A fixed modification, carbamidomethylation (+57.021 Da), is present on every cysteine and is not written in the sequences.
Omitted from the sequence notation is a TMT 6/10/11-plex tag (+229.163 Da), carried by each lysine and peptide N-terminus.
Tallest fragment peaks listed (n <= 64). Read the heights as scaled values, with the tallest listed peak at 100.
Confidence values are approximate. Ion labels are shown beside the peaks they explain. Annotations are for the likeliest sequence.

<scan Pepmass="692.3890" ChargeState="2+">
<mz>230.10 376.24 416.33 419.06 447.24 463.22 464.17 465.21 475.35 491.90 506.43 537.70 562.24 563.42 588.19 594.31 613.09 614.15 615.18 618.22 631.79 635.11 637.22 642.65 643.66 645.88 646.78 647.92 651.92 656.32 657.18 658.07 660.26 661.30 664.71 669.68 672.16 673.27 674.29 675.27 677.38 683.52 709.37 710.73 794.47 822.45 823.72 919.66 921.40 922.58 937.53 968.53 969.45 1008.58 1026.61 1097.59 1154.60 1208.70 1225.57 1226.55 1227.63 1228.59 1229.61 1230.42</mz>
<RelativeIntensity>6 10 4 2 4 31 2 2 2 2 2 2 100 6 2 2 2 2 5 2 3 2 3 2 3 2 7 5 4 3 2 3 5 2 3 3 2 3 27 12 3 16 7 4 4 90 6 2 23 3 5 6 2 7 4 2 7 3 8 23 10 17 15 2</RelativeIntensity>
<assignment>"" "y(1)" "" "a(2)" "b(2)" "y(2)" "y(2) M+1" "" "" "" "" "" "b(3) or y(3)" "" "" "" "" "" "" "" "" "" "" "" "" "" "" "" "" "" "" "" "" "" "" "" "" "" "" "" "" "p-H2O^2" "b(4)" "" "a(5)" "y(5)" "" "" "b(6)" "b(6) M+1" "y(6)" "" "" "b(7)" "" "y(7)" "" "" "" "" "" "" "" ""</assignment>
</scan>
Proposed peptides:
- GCDFLVSK (99%)
Molecular formula: C56[13C]8H104N12[15N]2O17S
Theoretical neutral mass: 1382.7634 Da
Explained intensity: 55%
Bond coverage: 6 of 7
Protein: Lanosterol synthase ERG7 (ERG7, P38604)
Taxon: Saccharomyces cerevisiae
Precursor neutral mass: 1382.763 Da
Residues the ladder does not order: L5-V6

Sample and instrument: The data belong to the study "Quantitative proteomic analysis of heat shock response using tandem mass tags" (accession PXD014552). The sample is from Saccharomyces cerevisiae. Yeast proteome changes during the heat shock response were quantified with TMT 2-plex labelling to assess the precision of peptide-level quantitation using multinotch MS3. Each labelled mix combines two conditions, was fractionated by basic-pH reversed-phase chromatography, and was analysed as a series of fractions; three such experiments were run. Sample details: run type: fraction series; method: TMT 2-plex, multinotch SPS-MS3, Orbitrap Fusion; fraction: fraction 20. Fragments were measured at unit resolution, so match them within 0.5 m/z.